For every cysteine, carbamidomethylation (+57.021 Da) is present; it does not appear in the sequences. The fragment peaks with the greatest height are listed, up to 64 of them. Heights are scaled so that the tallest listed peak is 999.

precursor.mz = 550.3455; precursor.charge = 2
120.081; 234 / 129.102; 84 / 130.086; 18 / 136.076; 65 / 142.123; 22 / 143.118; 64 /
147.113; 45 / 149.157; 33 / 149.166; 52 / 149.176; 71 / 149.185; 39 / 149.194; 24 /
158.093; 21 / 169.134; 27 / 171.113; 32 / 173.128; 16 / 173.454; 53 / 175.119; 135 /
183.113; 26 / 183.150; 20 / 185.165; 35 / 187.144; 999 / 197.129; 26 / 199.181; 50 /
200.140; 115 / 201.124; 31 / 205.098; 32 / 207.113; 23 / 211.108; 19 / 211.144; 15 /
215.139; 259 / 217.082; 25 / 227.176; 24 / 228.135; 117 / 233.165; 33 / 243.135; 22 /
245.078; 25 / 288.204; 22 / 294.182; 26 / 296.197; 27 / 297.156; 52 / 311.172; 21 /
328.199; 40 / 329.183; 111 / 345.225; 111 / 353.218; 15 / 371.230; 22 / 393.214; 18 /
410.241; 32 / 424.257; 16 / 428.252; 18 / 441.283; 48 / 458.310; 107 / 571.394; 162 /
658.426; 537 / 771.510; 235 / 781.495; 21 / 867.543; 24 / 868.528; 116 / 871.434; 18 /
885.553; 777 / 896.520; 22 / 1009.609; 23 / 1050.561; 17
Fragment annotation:
- y1 +R, 175.119
- y2 +I, 288.204
- y3 +G, 345.225
- y4 +L, 458.310
- y5 +L, 571.394
- y6 +S, 658.426
- y7 +L, 771.510
- y8 +N, 885.553
- b2 +TL, 215.139
- b3 +N, 329.183
- y1-NH3, 158.093
- y3-NH3, 328.199
- y4-NH3, 441.283
- y8-H2O, 867.543
- y8-NH3, 868.528
- b2-H2O, 197.129
- b3-H2O, 311.172
- b4-H2O, 424.257
- a2, 187.144
- internal LG-CO, 143.118
- internal LG, 171.113
- internal LS-CO, 173.128
- internal LS-H2O, 183.113
- internal LL-CO, 199.181
- internal LN-CO, 200.140
- internal LS, 201.124
- internal LL, 227.176
- internal LN, 228.135
- internal SLLG, 371.230
- internal LNLS, 428.252
Peptide: TLNLSLLGIR (prob. 99%)
Monoisotopic mass: 1098.6761 Da
Mass error: +0.3 ppm
Intensity explained: 77%
Protein match: Transcription-repair-coupling factor (mfd, D5RE56)
Protein positions: 616-625
Species: Fusobacterium nucleatum
Residues whose order the peaks leave open: T1-L2

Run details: The biological source of the sample is Fusobacterium nucleatum subsp. nucleatum ATCC 23726. Conditions of this sample: strain: ATCC 23726; material: cells; genome: NZ_CP028109.1. Digested with trypsin. Run on Orbitrap Fusion, fragmented with HCD.